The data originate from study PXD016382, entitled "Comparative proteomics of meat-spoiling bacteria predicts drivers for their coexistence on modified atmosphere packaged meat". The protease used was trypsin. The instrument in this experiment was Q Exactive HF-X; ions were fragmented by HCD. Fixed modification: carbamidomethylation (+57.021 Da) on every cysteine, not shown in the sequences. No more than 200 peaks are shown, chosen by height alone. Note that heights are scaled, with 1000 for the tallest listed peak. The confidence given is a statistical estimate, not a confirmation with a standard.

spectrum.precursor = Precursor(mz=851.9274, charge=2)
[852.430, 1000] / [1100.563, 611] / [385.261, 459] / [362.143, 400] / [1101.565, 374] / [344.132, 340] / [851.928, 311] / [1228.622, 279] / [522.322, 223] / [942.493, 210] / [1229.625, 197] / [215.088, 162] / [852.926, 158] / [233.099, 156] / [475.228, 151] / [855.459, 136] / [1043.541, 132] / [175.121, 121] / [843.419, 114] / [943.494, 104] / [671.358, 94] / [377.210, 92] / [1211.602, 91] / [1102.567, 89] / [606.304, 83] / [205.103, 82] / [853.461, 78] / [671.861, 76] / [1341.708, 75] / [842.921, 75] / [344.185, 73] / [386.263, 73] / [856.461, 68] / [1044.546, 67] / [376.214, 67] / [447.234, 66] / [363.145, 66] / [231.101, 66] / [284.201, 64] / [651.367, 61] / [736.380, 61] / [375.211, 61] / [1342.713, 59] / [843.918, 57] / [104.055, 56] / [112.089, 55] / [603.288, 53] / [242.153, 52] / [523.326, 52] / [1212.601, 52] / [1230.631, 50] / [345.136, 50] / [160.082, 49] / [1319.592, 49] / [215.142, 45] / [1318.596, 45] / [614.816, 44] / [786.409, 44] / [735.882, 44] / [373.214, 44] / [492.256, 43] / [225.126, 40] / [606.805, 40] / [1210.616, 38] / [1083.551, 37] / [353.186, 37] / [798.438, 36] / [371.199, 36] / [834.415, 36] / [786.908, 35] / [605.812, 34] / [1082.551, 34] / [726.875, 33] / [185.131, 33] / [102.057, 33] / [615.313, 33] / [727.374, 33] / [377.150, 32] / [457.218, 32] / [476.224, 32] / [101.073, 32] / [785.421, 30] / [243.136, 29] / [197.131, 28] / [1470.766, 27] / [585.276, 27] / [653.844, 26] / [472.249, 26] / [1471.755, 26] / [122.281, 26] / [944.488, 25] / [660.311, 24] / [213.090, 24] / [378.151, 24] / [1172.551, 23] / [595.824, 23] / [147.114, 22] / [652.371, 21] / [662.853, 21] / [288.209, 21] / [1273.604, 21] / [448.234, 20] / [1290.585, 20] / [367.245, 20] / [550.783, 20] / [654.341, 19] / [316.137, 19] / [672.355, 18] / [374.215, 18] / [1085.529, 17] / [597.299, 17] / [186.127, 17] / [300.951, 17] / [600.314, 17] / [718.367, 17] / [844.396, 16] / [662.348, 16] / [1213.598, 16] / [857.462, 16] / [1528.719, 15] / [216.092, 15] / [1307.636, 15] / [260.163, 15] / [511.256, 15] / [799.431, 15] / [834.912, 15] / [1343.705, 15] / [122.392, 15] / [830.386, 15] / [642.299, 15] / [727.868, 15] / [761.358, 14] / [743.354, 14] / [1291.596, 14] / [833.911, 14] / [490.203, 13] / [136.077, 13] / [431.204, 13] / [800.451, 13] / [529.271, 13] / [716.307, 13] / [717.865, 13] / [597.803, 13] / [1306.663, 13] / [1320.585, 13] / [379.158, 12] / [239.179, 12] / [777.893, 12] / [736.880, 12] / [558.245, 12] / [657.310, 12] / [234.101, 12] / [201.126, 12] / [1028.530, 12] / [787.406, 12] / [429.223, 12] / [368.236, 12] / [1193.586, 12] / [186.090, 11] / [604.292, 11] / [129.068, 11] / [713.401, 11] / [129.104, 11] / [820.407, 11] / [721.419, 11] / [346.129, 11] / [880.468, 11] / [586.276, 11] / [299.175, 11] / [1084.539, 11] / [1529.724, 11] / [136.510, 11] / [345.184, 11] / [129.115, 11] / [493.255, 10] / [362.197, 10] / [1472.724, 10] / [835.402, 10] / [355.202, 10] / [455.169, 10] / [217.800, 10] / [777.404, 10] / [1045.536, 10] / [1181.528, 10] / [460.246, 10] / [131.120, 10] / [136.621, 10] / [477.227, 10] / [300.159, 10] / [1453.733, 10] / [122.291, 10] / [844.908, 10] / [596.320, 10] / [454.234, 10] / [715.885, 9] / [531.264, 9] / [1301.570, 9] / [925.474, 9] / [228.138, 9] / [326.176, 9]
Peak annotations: 101.07 [Q immonium]; 102.06 [E immonium]; 104.06 [M immonium]; 112.09 [R-NH3 immonium]; 129.12 [R immonium]; 175.12 [y(1)]; 186.09 [int(QG)]; 205.10 [a(2)]; 213.09 [int(TE-H2O)]; 215.09 [b(2)-H2O]; 215.14 [int(EL-CO)]; 216.09 [b(2)-H2O isotope]; 225.13 [int(EL-H2O)]; 231.10 [int(TE)]; 233.10 [b(2)]; 234.10 [b(2) isotope]; 242.15 [int(LQ)]; 243.14 [int(EL)]; 288.21 [y(2)]; 299.18 [int(LQG)]; 326.18 [int(TEL-H2O)]; 344.13 [b(3)-H2O]; 344.19 [int(TEL)]; 345.14 [b(3)-H2O isotope]; 353.19 [int(ELQ-H2O)]; 362.14 [b(3)]; 363.15 [b(3) isotope]; 368.24 [y(3)-NH3]; 371.20 [int(ELQ)]; 385.26 [y(3)]; 386.26 [y(3) isotope]; 447.23 [a(4)]; 448.23 [a(4) isotope]; 457.22 [b(4)-H2O]; 472.25 [int(TELQ)]; 475.23 [b(4)]; 522.32 [y(4)]; 523.33 [y(4) isotope]; 550.78 [y(10) 2+]; 585.28 [b(5)-H2O]; 586.28 [b(5)-H2O isotope]; 603.29 [b(5)]; 604.29 [b(5) isotope]; 605.81 [y(11)-H2O 2+]; 606.30 [y(11)-NH3 2+]; 606.81 [y(11)-NH3 2+ isotope]; 614.82 [y(11) 2+]; 615.31 [y(11) 2+ isotope]; 642.30 [b(6)-H2O]; 651.37 [y(5)]; 652.37 [y(5) isotope]; 660.31 [b(6)]; 662.35 [y(12)-H2O 2+]; 662.85 [y(12)-H2O 2+ isotope]; 671.36 [y(12) 2+]; 671.86 [y(12) 2+ isotope]; 726.88 [y(13)-H2O 2+]; 727.37 [y(13)-H2O 2+ isotope]; 735.88 [y(13) 2+]; 736.38 [y(13) 2+ isotope]; 736.88 [y(13) 2+ 2nd isotope]; 743.35 [b(7)-H2O]; 761.36 [b(7)]; 777.40 [y(14)-H2O 2+]; 777.89 [y(14)-NH3 2+]; 786.41 [y(14) 2+]; 786.91 [y(14) 2+ isotope]; 787.41 [y(14) 2+ 2nd isotope]; 798.44 [y(6)]; 830.39 [b(8)-H2O]; 842.92 [prec-H2O 2+]; 843.42 [prec-NH3 2+]; 843.92 [prec-NH3 2+ isotope]; 851.93 [prec 2+]; 855.46 [y(7)]; 856.46 [y(7) isotope]; 857.46 [y(7) 2nd isotope]; 942.49 [y(8)]; 943.49 [y(8) isotope]; 1043.54 [y(9)]; 1044.55 [y(9) isotope]; 1082.55 [y(10)-H2O]; 1083.55 [y(10)-H2O isotope]; 1100.56 [y(10)]; 1101.57 [y(10) isotope]; 1102.57 [y(10) 2nd isotope]; 1181.53 [b(11)]; 1210.62 [y(11)-H2O]; 1211.60 [y(11)-NH3]; 1212.60 [y(11)-NH3 isotope]; 1213.60 [y(11)-NH3 2nd isotope]; 1228.62 [y(11)]; 1229.63 [y(11) isotope]; 1230.63 [y(11) 2nd isotope]; 1301.57 [b(12)-NH3]; 1318.60 [b(12)]; 1319.59 [b(12) isotope]; 1320.59 [b(12) 2nd isotope]; 1341.71 [y(12)]; 1342.71 [y(12) isotope]; 1343.71 [y(12) 2nd isotope]; 1453.73 [y(13)-NH3]; 1470.77 [y(13)]; 1528.72 [b(14)]; 1529.72 [b(14) isotope]
Hits:
1) MTELQGTSGFEHPIR, 99%
Modifications: none
Monoisotopic mass: 1701.8145 Da
Matched intensity: 72%
Cleavages seen: 14 of 14
Protein: Glutamyl aminopeptidase (pepA, A0AAW9KAD4)
Residues: 12-26
Measured neutral mass: 1701.840 Da
Residues whose order the peaks leave open: none